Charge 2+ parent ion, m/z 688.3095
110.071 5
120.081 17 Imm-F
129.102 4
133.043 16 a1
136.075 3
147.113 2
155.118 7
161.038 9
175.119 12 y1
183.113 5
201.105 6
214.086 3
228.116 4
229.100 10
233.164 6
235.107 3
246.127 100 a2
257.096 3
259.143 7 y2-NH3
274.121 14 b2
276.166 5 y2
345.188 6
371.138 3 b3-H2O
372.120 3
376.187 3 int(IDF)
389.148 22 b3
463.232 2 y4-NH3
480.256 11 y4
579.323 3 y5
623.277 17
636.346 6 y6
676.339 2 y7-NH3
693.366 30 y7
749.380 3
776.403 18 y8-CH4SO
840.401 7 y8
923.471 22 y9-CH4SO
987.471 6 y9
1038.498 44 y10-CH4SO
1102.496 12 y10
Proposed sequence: C[Carbamidomethyl]IDFM[Oxidation]GGVGFTR, probability 99%
Modified residues: carbamidomethylation on C1 and oxidation on M5
Calculated monoisotopic mass: 1374.6060 Da
Intensity explained: 79%
Cleavages seen: 9 of 11
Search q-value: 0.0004
Protein's organism: Spodoptera frugiperda
Observed mass: 1374.604 Da
Order not shown by the fragments: C1-I2, G9-F10

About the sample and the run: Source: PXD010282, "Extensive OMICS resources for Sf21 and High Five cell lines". Organisms in this study: Spodoptera frugiperda and Trichoplusia ni. Sample conditions: strain: Sf21; material: cells; extract: tryptic peptides, high pH reversed-phase prefractionated; method: MaxQuant Andromeda peak list, HCD FTMS. Protease: trypsin. Multiply charged fragments may be listed at their singly charged m/z, since the data were charge-deconvoluted.